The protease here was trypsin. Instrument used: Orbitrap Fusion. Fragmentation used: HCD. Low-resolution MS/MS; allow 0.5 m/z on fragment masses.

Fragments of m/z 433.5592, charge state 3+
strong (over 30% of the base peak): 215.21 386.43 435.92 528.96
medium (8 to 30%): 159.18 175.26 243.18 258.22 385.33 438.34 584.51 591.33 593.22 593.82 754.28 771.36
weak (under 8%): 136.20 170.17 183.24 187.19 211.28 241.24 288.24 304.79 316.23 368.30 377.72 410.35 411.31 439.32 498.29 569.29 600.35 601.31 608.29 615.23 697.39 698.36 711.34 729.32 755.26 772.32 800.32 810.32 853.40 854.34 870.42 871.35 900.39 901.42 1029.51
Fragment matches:
y1 175.26
y5 608.29
y5++ 304.79
y6 771.36
y6++ 386.43
y6+++ 258.22
y7 870.42
y7++ 435.92
y8++ 528.96
y9++ 593.22
b2 243.18
y5-NH3 591.33
y9-H2O++ 584.51
a2 215.21
Y immonium 136.20
W immonium 159.18
y6 iso1 772.32
y7 iso1 871.35
Assignment: LEWVYGYRGR
How sure: 0.99
Modifications: none; Molecular formula: C61H87N17O15; Calculated mass: 1297.6568 Da; Intensity explained: 65%; Cleavages seen: 6 of 9; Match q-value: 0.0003; Species: Mus musculus